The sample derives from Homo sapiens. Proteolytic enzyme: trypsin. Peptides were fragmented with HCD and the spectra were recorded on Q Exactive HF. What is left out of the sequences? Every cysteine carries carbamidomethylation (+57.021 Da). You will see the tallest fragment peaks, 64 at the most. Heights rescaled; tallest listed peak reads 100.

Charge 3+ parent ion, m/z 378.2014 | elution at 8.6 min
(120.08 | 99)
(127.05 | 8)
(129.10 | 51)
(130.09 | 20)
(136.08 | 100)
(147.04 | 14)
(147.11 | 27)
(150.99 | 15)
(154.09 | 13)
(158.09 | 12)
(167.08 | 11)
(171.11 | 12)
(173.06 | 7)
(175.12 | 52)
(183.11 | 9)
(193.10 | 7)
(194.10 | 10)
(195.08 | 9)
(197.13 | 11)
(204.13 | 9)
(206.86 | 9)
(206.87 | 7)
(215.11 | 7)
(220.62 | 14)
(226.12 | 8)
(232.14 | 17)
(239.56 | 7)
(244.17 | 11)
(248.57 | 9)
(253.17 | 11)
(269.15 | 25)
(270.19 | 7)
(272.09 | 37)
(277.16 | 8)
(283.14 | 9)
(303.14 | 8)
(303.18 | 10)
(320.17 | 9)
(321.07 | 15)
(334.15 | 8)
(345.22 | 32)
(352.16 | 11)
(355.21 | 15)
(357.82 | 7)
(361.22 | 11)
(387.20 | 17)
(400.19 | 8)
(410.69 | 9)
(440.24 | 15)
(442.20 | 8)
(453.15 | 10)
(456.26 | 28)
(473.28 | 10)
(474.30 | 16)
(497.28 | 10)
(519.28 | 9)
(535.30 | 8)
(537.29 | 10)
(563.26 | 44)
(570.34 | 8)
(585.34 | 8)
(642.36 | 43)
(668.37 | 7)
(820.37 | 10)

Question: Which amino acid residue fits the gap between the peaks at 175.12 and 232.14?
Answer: It works out to 57.02, which fits glycine (G) (residue mass 57.02).

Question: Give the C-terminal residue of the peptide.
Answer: Arginine, i.e. R.

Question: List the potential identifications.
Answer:
* YRQDPQLGR	0.99

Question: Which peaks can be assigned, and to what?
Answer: imm(Y) (136.08) | y1-NH3 (158.09) | y1 (175.12) | y2-NH3 (215.11) | y2 (232.14) | y5-NH3++ (277.16) | b2-NH3 (303.14) | b2 (320.17) | y3 (345.22) | internal RQD (400.19) | y4-NH3 (456.26) | y4 (473.28) | b4 (563.26) | y5 (570.34)

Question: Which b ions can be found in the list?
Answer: b2 and b4.

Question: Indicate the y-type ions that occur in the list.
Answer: y1, y2, y3, y4 and y5.

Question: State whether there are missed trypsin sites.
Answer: The missed-cleavage count is 1, with no cut after R2.

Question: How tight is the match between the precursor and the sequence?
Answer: Theoretical m/z 378.2001; mass error +3.4 ppm.